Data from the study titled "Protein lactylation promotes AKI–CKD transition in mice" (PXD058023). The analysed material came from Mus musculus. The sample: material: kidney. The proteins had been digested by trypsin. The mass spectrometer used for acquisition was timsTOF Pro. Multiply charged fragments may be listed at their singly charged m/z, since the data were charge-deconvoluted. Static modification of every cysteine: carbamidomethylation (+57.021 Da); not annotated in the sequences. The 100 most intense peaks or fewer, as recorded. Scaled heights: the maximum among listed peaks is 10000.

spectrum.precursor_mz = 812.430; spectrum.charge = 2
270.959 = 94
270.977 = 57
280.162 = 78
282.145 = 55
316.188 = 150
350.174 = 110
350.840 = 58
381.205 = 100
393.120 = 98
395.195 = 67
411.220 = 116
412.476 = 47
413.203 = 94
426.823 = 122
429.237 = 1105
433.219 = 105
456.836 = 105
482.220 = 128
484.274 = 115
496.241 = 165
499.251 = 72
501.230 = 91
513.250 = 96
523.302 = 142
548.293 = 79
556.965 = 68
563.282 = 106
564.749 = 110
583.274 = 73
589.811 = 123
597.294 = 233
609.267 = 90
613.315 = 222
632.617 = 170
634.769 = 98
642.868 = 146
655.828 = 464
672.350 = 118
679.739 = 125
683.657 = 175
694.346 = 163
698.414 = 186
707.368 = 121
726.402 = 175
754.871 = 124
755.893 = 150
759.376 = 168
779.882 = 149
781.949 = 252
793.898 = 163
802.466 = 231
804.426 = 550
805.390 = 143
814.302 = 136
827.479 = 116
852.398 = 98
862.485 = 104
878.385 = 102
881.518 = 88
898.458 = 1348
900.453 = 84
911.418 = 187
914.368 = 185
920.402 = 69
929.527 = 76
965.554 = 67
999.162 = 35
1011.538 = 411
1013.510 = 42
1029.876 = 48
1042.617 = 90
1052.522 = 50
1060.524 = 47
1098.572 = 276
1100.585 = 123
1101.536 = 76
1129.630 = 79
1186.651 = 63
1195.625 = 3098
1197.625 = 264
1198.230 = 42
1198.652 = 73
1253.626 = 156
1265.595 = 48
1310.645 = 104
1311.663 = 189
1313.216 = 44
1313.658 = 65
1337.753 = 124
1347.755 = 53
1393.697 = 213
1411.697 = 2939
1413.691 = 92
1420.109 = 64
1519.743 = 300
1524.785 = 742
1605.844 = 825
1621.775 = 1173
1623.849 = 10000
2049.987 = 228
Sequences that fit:
* VITDPSLSK[hydroxyisobutyryl]TDSFK: probable
Formula: C72H118N16O26 | Calculated monoisotopic mass: 1622.8403 Da | Bond coverage: 9 of 13 | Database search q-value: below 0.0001 | From protein: Dual E2 ubiquitin-conjugating enzyme/E3 ubiquitin-protein ligase BIRC6 (Birc6, O88738) | Location: 4036-4049 | Order taken from the database: S8-K9, D11-K14
Fragment assignments: 411.220 = b4-H2O, 413.203 = int. DPSL, 429.237 = b4, 496.241 = y4, 597.294 = y5, 613.315 = b6, 655.828 = y11^2, 698.414 = a7, 726.402 = b7, 898.458 = y7, 1011.538 = y8, 1098.572 = y9, 1195.625 = y10, 1310.645 = y11, 1313.658 = b12-NH3, 1393.697 = y12-H2O, 1411.697 = y12, 1524.785 = y13, 1623.849 = prec